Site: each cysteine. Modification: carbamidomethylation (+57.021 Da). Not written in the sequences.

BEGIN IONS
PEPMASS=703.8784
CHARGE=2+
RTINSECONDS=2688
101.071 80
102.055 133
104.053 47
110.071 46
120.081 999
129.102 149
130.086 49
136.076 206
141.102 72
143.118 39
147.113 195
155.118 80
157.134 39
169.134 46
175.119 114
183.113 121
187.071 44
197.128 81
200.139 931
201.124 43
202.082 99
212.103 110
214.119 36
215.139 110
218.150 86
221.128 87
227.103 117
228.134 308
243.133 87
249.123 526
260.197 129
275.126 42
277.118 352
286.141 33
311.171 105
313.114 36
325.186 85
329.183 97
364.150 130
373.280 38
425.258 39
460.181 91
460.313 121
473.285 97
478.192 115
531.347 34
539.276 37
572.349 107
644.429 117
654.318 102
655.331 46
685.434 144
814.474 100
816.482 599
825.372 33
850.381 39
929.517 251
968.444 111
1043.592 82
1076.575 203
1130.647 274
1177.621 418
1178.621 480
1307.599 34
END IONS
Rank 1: FESNIGDLASILK
Match confidence: 99%
Lower-ranked matches: none close
Chemical formula: C63H103N15O21; Precursor mass error: -2.2 ppm; Protein match: Cleavage stimulation factor subunit 3 (CSTF3, Q12996); Taxon: Homo sapiens
Labelled peaks:
* 102.055 = imm E
* 120.081 = imm F
* 129.102 = y1-H2O
* 130.086 = y1-NH3
* 147.113 = y1
* 249.123 = a2
* 260.197 = y2
* 277.118 = b2
* 286.141 = IGD internal
* 364.150 = b3
* 373.280 = y3
* 460.181 = b4-H2O
* 460.313 = y4
* 478.192 = b4
* 531.347 = y5
* 644.429 = y6
* 816.482 = y8
* 1130.647 = y11

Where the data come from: organism=Homo sapiens. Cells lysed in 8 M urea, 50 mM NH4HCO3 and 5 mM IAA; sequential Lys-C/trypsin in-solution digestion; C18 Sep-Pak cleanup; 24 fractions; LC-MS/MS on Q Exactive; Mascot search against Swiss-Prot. Experimental condition: run type: fraction series; strain: Hep3B; material: cells; health: hepatocellular carcinoma; method: Q Exactive, data-dependent LC-MS/MS; fraction: fraction 12. The experiment used HCD for fragmentation.